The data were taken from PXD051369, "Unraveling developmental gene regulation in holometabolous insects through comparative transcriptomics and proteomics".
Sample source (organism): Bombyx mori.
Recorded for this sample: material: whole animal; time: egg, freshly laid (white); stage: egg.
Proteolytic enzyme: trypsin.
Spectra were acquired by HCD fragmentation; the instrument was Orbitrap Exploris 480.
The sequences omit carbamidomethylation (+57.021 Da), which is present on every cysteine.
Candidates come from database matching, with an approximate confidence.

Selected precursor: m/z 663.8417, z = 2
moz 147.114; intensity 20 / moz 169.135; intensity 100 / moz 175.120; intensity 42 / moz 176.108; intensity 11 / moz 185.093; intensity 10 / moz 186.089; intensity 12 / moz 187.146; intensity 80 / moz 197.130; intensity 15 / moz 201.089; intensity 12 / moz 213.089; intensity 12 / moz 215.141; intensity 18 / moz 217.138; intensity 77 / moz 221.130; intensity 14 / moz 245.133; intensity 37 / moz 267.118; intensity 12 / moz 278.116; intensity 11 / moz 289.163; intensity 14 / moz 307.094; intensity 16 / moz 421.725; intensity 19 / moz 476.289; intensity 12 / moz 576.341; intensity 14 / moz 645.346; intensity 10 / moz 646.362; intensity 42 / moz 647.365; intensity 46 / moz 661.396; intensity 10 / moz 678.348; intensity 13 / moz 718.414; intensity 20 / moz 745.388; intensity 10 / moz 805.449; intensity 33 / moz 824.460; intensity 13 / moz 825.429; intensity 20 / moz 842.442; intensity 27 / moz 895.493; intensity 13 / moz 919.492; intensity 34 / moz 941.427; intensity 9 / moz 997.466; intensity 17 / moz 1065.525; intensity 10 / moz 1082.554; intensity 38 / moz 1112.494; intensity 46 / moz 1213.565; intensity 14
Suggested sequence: LMYNSAATNLTK
Match confidence: 99%
Other contenders: none found
Calculated mass: 1325.6649 Da | Precursor error: +2.9 ppm | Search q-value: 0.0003 | From protein: NEDD8-activating enzyme E1 regulatory subunit (101736100, A0A8R2ANG8) | Position in protein: 293-304 | Residues the ladder does not order: L1-M2, T8-T11
Peaks accounted for:
147.114: y1
576.341: y5
718.414: y7
805.449: y8
919.492: y9
1082.554: y10
245.133: b2
1065.525: y10-17
217.138: a2